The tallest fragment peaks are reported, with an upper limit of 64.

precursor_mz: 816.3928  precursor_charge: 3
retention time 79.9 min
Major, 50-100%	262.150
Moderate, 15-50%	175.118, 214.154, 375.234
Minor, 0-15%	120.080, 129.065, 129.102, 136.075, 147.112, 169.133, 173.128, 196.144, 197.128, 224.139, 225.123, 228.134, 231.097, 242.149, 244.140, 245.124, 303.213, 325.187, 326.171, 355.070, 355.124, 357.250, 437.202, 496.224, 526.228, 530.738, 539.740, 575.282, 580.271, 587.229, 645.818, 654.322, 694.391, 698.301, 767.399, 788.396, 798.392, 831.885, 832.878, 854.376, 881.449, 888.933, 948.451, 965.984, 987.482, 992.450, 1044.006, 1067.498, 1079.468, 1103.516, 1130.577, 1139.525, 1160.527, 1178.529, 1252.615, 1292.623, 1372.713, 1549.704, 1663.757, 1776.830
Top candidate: QLTEEDGVHSVIEENIKC[Trioxidation]ISR, 90%
Chemical formula: C100H167N29O40S
Theoretical neutral mass: 2446.1646 Da
Mass error: -3.3 ppm
Intensity explained: 69%
Source protein: Acetyl-CoA carboxylase 1 (ACACA, Q13085)
Residues: 2277-2297
Protein's organism: Homo sapiens
Residues whose order the peaks leave open: Q1-L2, T3-V8, H9-V11
Marked peaks:
175.118,y1
214.154,a2
224.139,b2-H2O
225.123,b2-NH3
228.134,internal-NI
231.097,internal-TE
242.149,b2
244.140,y2-H2O
245.124,y2-NH3
262.150,y2
325.187,b3-H2O
326.171,b3-NH3
375.234,y3
496.224,b9-H2O²⁺
526.228,y4
539.740,b10-H2O²⁺
645.818,b12-H2O²⁺
654.322,y5
698.301,b6-H2O
767.399,y6
788.396,y13²⁺
831.885,b15-H2O²⁺
881.449,y7
1079.468,b10-NH3
1103.516,y19²⁺
1139.525,y9
1178.529,b11-NH3
1252.615,y10
1549.704,b14-NH3
1776.830,b16-NH3

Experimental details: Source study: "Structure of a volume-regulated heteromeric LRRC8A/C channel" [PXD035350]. Organisms in this study: Homo sapiens and Mus musculus. Protease for the digest: trypsin. Recorded on Orbitrap Exploris 480.